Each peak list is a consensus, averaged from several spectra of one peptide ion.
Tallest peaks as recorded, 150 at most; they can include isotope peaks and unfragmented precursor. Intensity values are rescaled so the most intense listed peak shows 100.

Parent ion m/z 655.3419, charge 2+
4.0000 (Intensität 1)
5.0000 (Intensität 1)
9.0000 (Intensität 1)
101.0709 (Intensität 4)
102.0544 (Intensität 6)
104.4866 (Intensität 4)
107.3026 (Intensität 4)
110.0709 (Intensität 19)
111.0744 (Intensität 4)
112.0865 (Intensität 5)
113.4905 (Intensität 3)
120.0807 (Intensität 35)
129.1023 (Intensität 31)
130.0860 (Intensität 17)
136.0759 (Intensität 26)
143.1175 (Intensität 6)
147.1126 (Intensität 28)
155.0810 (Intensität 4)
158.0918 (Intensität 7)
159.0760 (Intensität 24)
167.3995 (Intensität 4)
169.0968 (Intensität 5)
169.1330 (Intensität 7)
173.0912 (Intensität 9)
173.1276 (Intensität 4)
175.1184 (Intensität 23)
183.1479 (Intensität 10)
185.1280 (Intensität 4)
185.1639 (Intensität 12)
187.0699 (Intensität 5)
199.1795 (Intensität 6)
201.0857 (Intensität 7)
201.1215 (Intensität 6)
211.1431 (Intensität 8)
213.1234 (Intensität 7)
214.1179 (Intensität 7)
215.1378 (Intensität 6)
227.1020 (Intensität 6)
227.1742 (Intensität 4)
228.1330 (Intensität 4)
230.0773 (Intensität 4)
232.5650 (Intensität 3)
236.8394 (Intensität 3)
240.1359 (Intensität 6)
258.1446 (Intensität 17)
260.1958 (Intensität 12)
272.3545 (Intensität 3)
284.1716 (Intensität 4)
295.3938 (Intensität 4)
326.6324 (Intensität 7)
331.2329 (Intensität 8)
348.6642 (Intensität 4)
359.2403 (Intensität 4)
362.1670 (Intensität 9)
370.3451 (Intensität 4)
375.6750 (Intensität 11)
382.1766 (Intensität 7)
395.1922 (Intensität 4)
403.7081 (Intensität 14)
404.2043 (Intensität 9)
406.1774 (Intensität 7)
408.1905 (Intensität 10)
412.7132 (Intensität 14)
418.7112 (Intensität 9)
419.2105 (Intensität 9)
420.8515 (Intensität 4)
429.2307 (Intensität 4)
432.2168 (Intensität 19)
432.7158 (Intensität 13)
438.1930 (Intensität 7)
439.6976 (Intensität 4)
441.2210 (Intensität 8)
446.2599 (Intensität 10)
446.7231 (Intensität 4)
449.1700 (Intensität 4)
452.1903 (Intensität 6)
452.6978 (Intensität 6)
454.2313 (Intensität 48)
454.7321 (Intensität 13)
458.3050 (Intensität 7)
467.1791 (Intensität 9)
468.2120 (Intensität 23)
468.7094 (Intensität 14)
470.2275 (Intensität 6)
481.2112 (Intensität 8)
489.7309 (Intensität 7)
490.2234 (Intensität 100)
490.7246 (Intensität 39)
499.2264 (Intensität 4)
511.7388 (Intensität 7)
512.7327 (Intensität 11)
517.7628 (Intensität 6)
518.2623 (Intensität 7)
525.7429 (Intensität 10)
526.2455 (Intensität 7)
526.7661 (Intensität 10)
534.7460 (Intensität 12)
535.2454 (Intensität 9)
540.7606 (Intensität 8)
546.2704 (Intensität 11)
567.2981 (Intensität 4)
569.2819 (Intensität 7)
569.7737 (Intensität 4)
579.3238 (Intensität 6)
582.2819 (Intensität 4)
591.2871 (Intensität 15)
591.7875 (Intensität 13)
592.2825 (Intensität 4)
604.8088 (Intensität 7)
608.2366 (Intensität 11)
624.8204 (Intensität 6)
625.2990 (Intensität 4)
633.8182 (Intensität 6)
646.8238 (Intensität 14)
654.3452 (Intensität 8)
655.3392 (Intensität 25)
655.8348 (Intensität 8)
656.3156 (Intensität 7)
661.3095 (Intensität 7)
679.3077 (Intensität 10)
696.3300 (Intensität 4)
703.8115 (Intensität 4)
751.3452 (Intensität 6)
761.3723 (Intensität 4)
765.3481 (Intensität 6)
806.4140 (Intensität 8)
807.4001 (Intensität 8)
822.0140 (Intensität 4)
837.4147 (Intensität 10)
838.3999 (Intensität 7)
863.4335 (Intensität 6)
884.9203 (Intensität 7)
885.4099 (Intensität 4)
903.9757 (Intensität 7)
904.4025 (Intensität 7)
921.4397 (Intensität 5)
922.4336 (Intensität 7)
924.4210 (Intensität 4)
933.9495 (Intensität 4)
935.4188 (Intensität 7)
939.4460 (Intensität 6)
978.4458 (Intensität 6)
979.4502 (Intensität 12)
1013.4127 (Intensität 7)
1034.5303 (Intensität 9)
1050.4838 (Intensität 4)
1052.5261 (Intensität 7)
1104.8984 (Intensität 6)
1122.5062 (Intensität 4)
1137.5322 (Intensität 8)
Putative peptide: TGVLDQVLDALK + a potassium ion in place of a proton (+37.956 Da) (site open) [0.99]
Protein: NADPH-dependent aldehyde reductase YqhD (yqhD, Q46856)
Residues: 44-55
Protein's organism: Escherichia coli
Peak labels: immonium Q 101.0709, y1-H2O 129.1023, y1-NH3 130.0860, y1 147.1126, b2 159.0760, b3-H2O 240.1359, b3 258.1446, y2 260.1958, y3 331.2329, y4-NH3 429.2307, y4 446.2599, y8++ 470.2275, y9-H2O++ 517.7628, y9-NH3++ 518.2623, y9++ 526.7661, y10-H2O++ 567.2981, y11++ 604.8088, precursor-NH3++ 646.8238, precursor++ 655.3392, precursor++ isotope 655.8348, b7 751.3452, y8-H2O 921.4397, y8-NH3 922.4336, y8 939.4460, b9 979.4502, y9-H2O 1034.5303, b10 1050.4838, y9 1052.5261

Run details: This sample is of Escherichia coli origin. Frag. method: HCD.